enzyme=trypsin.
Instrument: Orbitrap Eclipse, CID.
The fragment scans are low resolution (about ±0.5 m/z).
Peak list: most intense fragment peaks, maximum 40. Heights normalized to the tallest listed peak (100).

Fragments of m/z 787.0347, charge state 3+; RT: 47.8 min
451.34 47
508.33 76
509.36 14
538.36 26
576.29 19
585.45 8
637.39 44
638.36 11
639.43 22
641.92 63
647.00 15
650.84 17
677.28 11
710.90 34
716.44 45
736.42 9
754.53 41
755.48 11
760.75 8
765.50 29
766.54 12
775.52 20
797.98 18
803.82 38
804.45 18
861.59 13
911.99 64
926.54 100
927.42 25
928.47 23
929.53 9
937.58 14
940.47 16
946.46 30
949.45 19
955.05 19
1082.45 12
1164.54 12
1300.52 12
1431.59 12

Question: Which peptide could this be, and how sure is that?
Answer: [TMTpro]-ADGESC[Carbamidomethyl]SASMMYQEGK[TMTpro]
Reliability: 99%

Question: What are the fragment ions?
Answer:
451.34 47 y1
508.33 76 y2
509.36 14 y2 M+1
538.36 26 ?
576.29 19 b9-H2O++
585.45 8 b9++
637.39 44 y3
638.36 11 y3 M+1
639.43 22 y8++
641.92 63 b10-H2O++
647.00 15 ?
650.84 17 b10++
677.28 11 b4
710.90 34 ?
716.44 45 b11++
736.42 9 a5
754.53 41 ?
755.48 11 ?
760.75 8 ?
765.50 29 y4
766.54 12 y4 M+1
775.52 20 ?
797.98 18 b12++
803.82 38 ?
804.45 18 ?
861.59 13 ?
911.99 64 ?
926.54 100 b14++
927.42 25 ?
928.47 23 y5
929.53 9 y5 M+1
937.58 14 ?
940.47 16 ?
946.46 30 ?
949.45 19 ?
955.05 19 b15++
1082.45 12 b8
1164.54 12 ?
1300.52 12 b10
1431.59 12 b11

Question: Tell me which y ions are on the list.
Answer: y1, y2, y3, y4, y5 and y8.

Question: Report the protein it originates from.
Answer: Antithrombin-III (SERPINC1, P01008), residues 274 to 289.

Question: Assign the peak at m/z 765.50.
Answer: m/z 765.50 corresponds to y4, i.e. the last 4 residues (QEGK), charge 1+.

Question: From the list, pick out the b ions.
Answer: b4, b8, b9, b10, b11, b12, b14 and b15.